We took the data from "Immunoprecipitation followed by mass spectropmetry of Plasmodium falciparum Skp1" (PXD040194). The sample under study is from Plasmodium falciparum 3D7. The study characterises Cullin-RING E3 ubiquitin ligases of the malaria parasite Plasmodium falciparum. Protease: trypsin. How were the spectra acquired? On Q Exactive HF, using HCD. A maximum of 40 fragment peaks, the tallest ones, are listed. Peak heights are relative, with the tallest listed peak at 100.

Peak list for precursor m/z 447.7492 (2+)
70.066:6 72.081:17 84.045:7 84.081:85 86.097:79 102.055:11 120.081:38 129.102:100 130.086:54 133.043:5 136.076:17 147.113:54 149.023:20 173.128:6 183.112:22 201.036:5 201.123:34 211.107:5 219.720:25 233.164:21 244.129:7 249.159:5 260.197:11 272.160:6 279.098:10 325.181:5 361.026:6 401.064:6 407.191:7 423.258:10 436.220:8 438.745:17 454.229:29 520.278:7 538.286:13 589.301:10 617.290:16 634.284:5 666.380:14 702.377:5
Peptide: EVKDYLK
Conf.: 99%
PTMs: none
Elemental formula: C41H67N9O13
Monoisotopic mass: 893.4858 Da
Precursor error: -2.2 ppm
Explained intensity: 75%
From protein: Elongation factor 1-alpha (PF3D7_1357000, Q8I0P6)
Position in protein: 171-177
Species: Plasmodium falciparum
Residues the ladder does not order: E1-V2
Ions assigned: 147.11 y1 +K, 260.20 y2 +L, 423.26 y3 +Y, 538.29 y4 +D, 666.38 y5 +K, 129.10 y1-H2O, 130.09 y1-NH3, 520.28 y4-H2O, 325.18 y5-NH3(2+), 211.11 b2-H2O, 454.23 b4-H2O, 617.29 b5-H2O, 102.06 a1, 201.12 a2, 438.75 p-H2O(2+), 244.13 int KD, 279.10 int DY, 407.19 int KDY, 72.08 imm(V), 84.05 imm(E-H2O), 84.08 imm(K-NH3), 86.10 imm(L/I), 136.08 imm(Y)